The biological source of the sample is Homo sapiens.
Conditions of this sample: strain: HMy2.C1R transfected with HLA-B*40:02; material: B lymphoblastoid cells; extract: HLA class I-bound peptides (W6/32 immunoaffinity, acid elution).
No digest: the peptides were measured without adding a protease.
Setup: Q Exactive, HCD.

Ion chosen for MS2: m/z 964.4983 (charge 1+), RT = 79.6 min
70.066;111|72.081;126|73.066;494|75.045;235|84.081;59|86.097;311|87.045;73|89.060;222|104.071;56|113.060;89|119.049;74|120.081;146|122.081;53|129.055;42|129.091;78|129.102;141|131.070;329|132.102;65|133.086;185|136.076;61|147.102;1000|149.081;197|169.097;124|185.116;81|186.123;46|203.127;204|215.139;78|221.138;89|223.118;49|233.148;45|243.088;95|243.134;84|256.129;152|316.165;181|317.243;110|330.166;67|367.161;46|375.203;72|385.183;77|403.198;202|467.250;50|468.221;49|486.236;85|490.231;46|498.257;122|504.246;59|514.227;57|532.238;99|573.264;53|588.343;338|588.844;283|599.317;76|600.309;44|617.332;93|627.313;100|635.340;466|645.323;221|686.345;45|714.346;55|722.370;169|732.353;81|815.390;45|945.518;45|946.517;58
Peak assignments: y1 at 132.102; y2 at 233.148; y4 at 467.250; y6 at 635.340; y7 at 722.370; b2 at 243.134; b3 at 330.166; b5 at 498.257; b6 at 645.323; b7 at 732.353; y6-H2O at 617.332; b6-H2O at 627.313; b7-H2O at 714.346; b8-H2O at 815.390; a2 at 215.139; internal SPA at 256.129; internal PAF at 316.165; internal SPAF at 403.198; internal PAFST at 504.246; imm P at 70.066; imm L/I at 86.097; imm F at 120.081
Leading candidate: IESPAFSTL [0.99]
Formula: C44H69N9O15
Calculated monoisotopic mass: 963.4913 Da
Mass error: -0.3 ppm
Share of listed intensity explained: 33%
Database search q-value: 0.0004
From protein: B-cell scaffold protein with ankyrin repeats (BANK1, Q8NDB2)
Protein positions: 661-669
Precursor neutral mass: 963.491 Da
Stretches of unproven order: I1-E2, P4-A5